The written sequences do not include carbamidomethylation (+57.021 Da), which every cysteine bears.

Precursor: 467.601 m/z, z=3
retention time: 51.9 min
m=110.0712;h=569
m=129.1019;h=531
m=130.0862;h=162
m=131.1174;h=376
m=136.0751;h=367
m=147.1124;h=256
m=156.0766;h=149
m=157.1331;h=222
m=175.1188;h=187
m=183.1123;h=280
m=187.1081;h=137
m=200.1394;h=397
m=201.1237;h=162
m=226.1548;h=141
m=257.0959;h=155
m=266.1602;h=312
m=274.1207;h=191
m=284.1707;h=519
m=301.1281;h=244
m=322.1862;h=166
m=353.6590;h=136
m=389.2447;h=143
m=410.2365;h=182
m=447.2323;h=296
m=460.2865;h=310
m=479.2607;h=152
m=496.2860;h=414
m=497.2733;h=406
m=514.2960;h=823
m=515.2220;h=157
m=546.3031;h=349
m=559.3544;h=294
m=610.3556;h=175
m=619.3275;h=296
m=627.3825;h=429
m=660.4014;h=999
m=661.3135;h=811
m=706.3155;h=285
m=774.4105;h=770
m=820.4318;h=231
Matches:
- KALNSIIDVYHK	99%
Mods: none
Monoisotopic mass: 1399.7823 Da
Explained intensity: 63%
Protein: Protein S100-A8 (S100A8, P05109)
Species: Homo sapiens
Fragment annotation: 110.0712 -> H immonium, 129.1019 -> y_1-18, 130.0862 -> y_1-17, 136.0751 -> Y immonium, 147.1124 -> y_1, 183.1123 -> b_2-17, 200.1394 -> b_2, 201.1237 -> int. SI, 266.1602 -> y_2-18, 284.1707 -> y_2, 301.1281 -> int. YH, 410.2365 -> b_4-17, 447.2323 -> y_3, 479.2607 -> y_8-17^2, 496.2860 -> b_5-18, 497.2733 -> b_5-17, 514.2960 -> b_5, 515.2220 -> int. DVYH, 546.3031 -> y_4, 610.3556 -> b_6-17, 619.3275 -> b_11-17^2, 627.3825 -> b_6, 774.4105 -> y_6

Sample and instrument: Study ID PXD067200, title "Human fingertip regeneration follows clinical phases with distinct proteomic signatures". Species sampled: Homo sapiens. Experimental condition: material: wound fluid; clinical group: fingertip amputation wound; treatment: silicone finger cap. The proteins were cleaved with trypsin. Measured on Q Exactive HF.